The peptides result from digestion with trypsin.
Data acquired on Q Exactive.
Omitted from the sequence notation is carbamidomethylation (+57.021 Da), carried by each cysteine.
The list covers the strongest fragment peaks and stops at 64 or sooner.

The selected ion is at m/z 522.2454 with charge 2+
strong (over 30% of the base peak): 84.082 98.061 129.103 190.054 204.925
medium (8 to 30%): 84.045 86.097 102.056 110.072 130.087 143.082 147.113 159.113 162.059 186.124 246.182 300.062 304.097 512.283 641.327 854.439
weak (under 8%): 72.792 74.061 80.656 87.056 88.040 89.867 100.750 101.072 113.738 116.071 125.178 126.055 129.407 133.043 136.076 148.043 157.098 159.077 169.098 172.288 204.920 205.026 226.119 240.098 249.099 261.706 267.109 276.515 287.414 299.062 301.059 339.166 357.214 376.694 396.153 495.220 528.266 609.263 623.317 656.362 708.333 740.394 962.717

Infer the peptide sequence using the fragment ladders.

The neutral mass calculated from the precursor m/z 522.2454 and charge 2+ is 1042.476 Da.

Here is the y series, read from the C-terminus and starting from water plus a proton (19.018):
y1 147.113: +128.095 = K
y2 246.182: +99.069 = V
y4 512.283: +266.101 = a gap that may be E + H (this step gives no order)
y5 641.327: +129.044 = E
y6 740.394: +99.067 = V
y7 854.439: +114.045 = N
Beyond the last y ion, up to the whole peptide (MH+): 189.04 = M(+15.99) with the terminal +42.01

Reading from the N-terminal end, the b series starts at a proton (1.007):
b1 190.054: +189.047 = M(+15.99) with the terminal +42.01
b2 304.097: +114.043 = N

These steps get as far as (ac)-M(ox)NVE{266.101}VK, leaving the gaps open.

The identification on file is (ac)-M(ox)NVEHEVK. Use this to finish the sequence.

Gap 266.101 -> HE (266.102)
The peptide's calculated mass is 1042.475 Da.

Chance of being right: 99%
Ion assignments: 147.113 y1 +K, 246.182 y2 +V, 512.283 y4 +HE, 641.327 y5 +E, 740.394 y6 +V, 854.439 y7 +N, 190.054 b1 +(ac)-M(ox), 304.097 b2 +N, 129.103 y1-18, 130.087 y1-17, 357.214 y3-18, 623.317 y5-18, 240.098 b2-64, 339.166 b3-64, 162.059 a1, 396.153 internal-EHE, 495.220 internal-VEHE, 84.045 immonium E-18, 84.082 immonium K-17, 87.056 immonium N, 102.056 immonium E, 110.072 immonium H